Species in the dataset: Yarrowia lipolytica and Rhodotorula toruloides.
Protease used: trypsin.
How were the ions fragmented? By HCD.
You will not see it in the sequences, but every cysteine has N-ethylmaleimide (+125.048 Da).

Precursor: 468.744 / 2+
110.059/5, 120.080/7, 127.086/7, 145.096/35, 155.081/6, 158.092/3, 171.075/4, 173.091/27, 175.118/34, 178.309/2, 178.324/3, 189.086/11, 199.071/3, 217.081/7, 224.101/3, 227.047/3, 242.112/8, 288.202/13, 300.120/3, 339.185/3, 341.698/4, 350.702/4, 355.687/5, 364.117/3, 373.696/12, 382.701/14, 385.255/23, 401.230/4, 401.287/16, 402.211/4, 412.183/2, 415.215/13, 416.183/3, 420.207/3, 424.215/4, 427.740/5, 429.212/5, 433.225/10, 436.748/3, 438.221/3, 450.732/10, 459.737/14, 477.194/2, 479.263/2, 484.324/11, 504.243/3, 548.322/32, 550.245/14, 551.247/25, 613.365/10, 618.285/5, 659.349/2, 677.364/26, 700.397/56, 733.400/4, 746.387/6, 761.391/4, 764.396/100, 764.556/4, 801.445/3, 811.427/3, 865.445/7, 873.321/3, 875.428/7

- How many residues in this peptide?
  8 residues long.

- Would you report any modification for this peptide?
  Yes. On the peptide: oxidation on M5.

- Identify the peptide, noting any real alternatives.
  ATSEM(ox)LLR (0.99)

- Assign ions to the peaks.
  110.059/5 unassigned, 120.080/7 unassigned, 127.086/7 unassigned, 145.096/35 a2, 155.081/6 b2-H2O, 158.092/3 y1-NH3, 171.075/4 internal-TS-H2O, 173.091/27 b2, 175.118/34 y1, 178.309/2 unassigned, 178.324/3 unassigned, 189.086/11 internal-TS, 199.071/3 internal-SE-H2O, 217.081/7 internal-SE, 224.101/3 unassigned, 227.047/3 unassigned, 242.112/8 b3-H2O, 288.202/13 y2, 300.120/3 unassigned, 339.185/3 y5 2+, 341.698/4 unassigned, 350.702/4 y6-CH4SO 2+, 355.687/5 unassigned, 364.117/3 internal-SEM(ox), 373.696/12 y6-H2O 2+, 382.701/14 y6 2+, 385.255/23 unassigned, 401.230/4 unassigned, 401.287/16 y3, 402.211/4 unassigned, 412.183/2 unassigned, 415.215/13 unassigned, 416.183/3 unassigned, 420.207/3 unassigned, 424.215/4 unassigned, 427.740/5 unassigned, 429.212/5 unassigned, 433.225/10 y7 2+, 436.748/3 p-CH4SO 2+, 438.221/3 unassigned, 450.732/10 unassigned, 459.737/14 p-H2O 2+, 477.194/2 unassigned, 479.263/2 unassigned, 484.324/11 y4-CH4SO, 504.243/3 unassigned, 548.322/32 y4, 550.245/14 unassigned, 551.247/25 unassigned, 613.365/10 y5-CH4SO, 618.285/5 unassigned, 659.349/2 y5-H2O, 677.364/26 y5, 700.397/56 y6-CH4SO, 733.400/4 unassigned, 746.387/6 y6-H2O, 761.391/4 unassigned, 764.396/100 y6, 764.556/4 unassigned, 801.445/3 y7-CH4SO, 811.427/3 unassigned, 865.445/7 y7, 873.321/3 unassigned, 875.428/7 unassigned